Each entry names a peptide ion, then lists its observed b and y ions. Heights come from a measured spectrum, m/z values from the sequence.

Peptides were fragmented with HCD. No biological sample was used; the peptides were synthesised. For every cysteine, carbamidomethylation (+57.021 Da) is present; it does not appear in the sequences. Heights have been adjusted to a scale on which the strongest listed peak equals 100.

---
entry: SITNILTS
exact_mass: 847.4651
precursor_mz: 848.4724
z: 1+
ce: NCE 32
mz: [529.298, 416.214, 201.123, 302.171, 207.098, 743.430, 642.382]
intensity: [100, 73, 49, 34, 9, 9, 8]
ann: ["b5", "b4", "b2", "b3", "y2", "b7", "b6"]

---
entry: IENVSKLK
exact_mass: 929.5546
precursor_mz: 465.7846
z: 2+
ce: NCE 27
mz: [688.435, 243.134, 817.478, 475.324, 409.243, 357.177, 574.392, 147.113, 456.245, 344.721, 260.197, 784.456, 388.292]
intensity: [100, 58, 42, 29, 17, 15, 14, 10, 8, 7, 5, 5, 3]
ann: ["y6", "b2", "y7", "y4", "y7^2", "b3", "y5", "y1", "b4", "y6^2", "y2", "b7", "y3"]

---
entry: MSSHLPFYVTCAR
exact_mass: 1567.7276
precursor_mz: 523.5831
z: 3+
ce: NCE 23
mz: [507.234, 606.303, 963.439, 800.376, 406.187, 482.223, 769.366, 719.351, 303.655, 556.255, 254.121, 385.187, 531.758, 400.692, 582.281, 1062.508, 246.156, 1013.487, 675.835, 175.119, 327.157, 443.171, 653.308, 916.435]
intensity: [100, 53, 32, 27, 22, 21, 17, 15, 14, 13, 10, 9, 9, 6, 6, 5, 4, 4, 3, 2, 2, 2, 2, 2]
ann: ["y4", "y5", "b8", "b7", "y3", "b8^2", "y6", "y12^2", "y5^2", "b5", "y4^2", "y6^2", "b9^2", "b7^2", "b10^2", "b9", "y2", "y8", "y11^2", "y1", "b6^2", "b4", "b6", "y7"]

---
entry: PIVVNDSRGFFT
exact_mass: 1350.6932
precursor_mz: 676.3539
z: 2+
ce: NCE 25
mz: [1141.564, 211.144, 1042.495, 310.213, 616.825, 943.427, 543.291, 409.281, 714.357, 267.134, 1085.574, 829.384, 1254.648, 120.066, 638.351, 523.324, 469.756, 571.285, 881.484, 1232.642, 627.325, 441.246, 471.224, 627.828, 938.505]
intensity: [100, 97, 75, 72, 55, 54, 27, 21, 20, 19, 15, 14, 9, 7, 7, 5, 4, 4, 4, 4, 2, 1, 1, 1, 1]
ann: ["y10", "b2", "y9", "b3", "b11^2", "y8", "b10^2", "b4", "y6", "y2", "b10", "y7", "y11", "y1", "b6", "b5", "b9^2", "y10^2", "b8", "b11", "y5", "b8^2", "y4", "y11^2", "b9"]

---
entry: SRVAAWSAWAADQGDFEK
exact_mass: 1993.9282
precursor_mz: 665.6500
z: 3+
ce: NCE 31
mz: [829.432, 909.395, 980.432, 838.358, 595.272, 723.331, 758.394, 423.224, 1015.511, 671.362, 147.113, 485.283, 508.259, 543.778, 1086.548, 1166.511, 276.155, 379.701, 538.251, 415.219]
intensity: [100, 59, 43, 33, 26, 20, 20, 15, 14, 12, 10, 10, 9, 9, 7, 7, 6, 6, 5, 2]
ann: ["b8", "y8", "y9", "y7", "y5", "y6", "b7", "y3", "b9", "b6", "y1", "b5", "b9^2", "b10^2", "b10", "y10", "y2", "b7^2", "y4", "b8^2"]